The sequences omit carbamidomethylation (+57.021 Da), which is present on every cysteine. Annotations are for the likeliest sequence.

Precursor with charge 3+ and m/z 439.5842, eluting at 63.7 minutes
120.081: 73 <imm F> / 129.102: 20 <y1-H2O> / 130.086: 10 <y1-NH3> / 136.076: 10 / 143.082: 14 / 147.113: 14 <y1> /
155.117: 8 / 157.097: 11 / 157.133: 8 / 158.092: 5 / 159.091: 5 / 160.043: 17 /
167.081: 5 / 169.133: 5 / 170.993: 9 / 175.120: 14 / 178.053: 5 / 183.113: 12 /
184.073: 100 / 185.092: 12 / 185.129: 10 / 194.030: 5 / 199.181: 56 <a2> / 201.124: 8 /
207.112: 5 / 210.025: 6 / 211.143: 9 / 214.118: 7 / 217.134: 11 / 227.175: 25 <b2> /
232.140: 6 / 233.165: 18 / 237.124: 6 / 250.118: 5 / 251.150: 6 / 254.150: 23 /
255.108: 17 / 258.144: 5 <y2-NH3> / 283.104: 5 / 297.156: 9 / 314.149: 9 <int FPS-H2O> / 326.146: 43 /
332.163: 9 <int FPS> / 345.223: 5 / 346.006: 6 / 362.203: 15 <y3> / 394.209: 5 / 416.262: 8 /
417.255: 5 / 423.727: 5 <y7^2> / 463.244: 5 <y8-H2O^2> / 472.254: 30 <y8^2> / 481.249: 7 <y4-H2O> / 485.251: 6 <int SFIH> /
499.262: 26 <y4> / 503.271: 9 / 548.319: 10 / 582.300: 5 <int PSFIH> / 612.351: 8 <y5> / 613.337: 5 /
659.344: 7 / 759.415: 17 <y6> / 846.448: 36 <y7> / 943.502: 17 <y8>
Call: ILFPSFIHSQK (confidence 50%); or LLFPSFIHSQK (confidence 50%)
These differ only by I and L, which have the same mass.
Neutral mass: 1315.731 Da

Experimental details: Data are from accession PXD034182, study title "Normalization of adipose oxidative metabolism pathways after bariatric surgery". The sample was sourced from Homo sapiens. The sample: material: subcutaneous abdominal adipose tissue; clinical group: morbid obesity; time: baseline (at surgery). Peptides were produced with trypsin as the protease. Precursors were fragmented using HCD; instrument: Q Exactive HF.